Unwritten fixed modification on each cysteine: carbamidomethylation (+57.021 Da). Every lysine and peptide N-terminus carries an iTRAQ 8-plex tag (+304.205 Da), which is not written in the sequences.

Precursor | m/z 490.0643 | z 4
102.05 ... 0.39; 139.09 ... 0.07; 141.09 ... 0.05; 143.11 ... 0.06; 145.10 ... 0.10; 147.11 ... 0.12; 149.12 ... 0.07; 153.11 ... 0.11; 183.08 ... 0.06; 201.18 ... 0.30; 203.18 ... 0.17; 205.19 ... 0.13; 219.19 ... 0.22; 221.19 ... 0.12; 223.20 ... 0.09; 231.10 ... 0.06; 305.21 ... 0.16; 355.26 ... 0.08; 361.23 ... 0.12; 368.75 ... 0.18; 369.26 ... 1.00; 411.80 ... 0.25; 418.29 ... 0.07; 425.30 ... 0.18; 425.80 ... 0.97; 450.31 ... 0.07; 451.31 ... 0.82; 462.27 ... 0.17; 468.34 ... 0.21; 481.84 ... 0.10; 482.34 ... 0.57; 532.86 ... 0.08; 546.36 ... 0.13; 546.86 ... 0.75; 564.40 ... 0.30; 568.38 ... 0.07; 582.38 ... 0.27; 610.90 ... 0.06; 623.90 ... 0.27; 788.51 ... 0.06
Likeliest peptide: KLLEATELK [99%]
Chemical formula: C68[13C]21H157N20[15N]3O24; Theoretical neutral mass: 1956.2387 Da; Backbone bonds with an ion: 7 of 8; Observed mass: 1956.228 Da; Order taken from the database: T6-E7
Assignments: 369.26 b(1)++, 425.80 b(2)++, 451.31 y(1), 546.86 b(4)++, 482.34 b(3)++, 102.05 Imm-E, 564.40 y(2), 582.38 b(5)++, 623.90 b(6)-H2O++, 305.21 tag ion

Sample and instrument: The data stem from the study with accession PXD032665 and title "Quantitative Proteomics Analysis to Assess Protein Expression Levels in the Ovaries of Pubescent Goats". This one is from Capra hircus. Sample conditions: strain: Anhui white goat; material: ovary; itraq mix: prepubertal and pubertal ovaries. Cleaved with trypsin. The mass spectrometer used for acquisition was Q Exactive HF.